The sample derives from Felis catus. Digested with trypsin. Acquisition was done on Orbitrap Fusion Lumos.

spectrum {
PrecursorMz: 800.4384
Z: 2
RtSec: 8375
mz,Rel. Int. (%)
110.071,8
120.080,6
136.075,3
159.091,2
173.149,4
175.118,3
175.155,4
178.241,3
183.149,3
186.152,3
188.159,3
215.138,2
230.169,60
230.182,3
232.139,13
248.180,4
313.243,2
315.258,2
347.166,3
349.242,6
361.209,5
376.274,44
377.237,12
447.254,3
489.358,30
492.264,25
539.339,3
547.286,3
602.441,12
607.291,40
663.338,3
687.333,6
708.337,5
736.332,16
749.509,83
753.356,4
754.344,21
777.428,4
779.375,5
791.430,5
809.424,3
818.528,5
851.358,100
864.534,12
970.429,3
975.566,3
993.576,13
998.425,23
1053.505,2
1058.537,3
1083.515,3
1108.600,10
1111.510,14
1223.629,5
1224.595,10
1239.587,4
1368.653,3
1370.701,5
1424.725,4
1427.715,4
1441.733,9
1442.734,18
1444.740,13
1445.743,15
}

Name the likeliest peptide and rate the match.
(+229.16)-FDDEN(+0.98)FILK(+229.16), probability 0.99

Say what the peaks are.
851.36 [b5] | 749.51 [y4] | 230.17 [cleaved tag] | 376.27 [y1] | 607.29 [b3] | 489.36 [y2] | 492.26 [b2] | 998.43 [b6] | 736.33 [b4] | 1111.51 [b7] | 993.58 [y6] | 602.44 [y3] | 377.24 [b1] | 864.53 [y5] | 1224.60 [b8] | 1108.60 [y7] | 349.24 [a1] | 120.08 [imm(F)] | 1223.63 [y8] | 708.34 [a4] | 791.43 [precursor-H2O++] | 970.43 [a6] | 975.57 [y6-H2O] | 1083.52 [a7]

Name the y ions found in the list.
y1, y2, y3, y4, y5, y6, y7 and y8.